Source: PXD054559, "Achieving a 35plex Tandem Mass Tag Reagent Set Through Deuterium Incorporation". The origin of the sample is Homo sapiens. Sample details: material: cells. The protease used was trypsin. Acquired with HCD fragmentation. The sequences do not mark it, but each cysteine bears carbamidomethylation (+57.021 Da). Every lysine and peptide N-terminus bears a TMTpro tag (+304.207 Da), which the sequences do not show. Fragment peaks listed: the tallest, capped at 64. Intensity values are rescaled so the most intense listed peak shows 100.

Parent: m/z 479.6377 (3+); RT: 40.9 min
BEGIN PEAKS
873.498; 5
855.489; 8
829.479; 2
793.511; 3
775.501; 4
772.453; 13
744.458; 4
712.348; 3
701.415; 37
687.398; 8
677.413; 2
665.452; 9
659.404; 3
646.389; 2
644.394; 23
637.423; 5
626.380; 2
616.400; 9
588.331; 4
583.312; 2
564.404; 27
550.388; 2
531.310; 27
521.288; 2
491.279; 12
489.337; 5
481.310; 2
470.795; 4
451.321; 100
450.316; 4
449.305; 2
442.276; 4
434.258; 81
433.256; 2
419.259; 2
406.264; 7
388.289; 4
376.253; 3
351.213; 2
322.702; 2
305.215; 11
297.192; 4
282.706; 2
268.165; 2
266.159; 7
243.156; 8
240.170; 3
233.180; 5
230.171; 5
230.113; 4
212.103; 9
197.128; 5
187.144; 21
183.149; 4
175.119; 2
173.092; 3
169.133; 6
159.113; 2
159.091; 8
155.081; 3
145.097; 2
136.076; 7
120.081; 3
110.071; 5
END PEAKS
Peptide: EPLGATIK
Chance of being right: 0.99
Other contenders: none
PTMs: only the fixed ones; Molecular formula: C53[13C]14H115N11[15N]4O18; Calculated monoisotopic mass: 1435.8896 Da; Precursor error: +1.2 ppm; Matched intensity: 69%; Bond coverage: 7 of 7; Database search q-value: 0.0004; Protein match: MAGUK p55 subfamily member 7 (MPP7, Q5T2T1); Location: 147-154; Order taken from the database: none
Assigned peaks: 451.32 y1 | 564.40 y2 | 282.71 y2++ | 665.45 y3 | 793.51 y5 | 434.26 b1 | 531.31 b2 | 644.39 b3 | 701.42 b4 | 772.45 b5 | 873.50 b6 | 775.50 y5-H2O | 626.38 b3-H2O | 855.49 b6-H2O | 406.26 a1 | 616.40 a3 | 744.46 a5 | 145.10 internal AT-CO | 155.08 internal AT-H2O | 173.09 internal AT | 212.10 internal GAT-H2O | 230.11 internal GAT | 268.17 internal PLG | 305.22 intact tag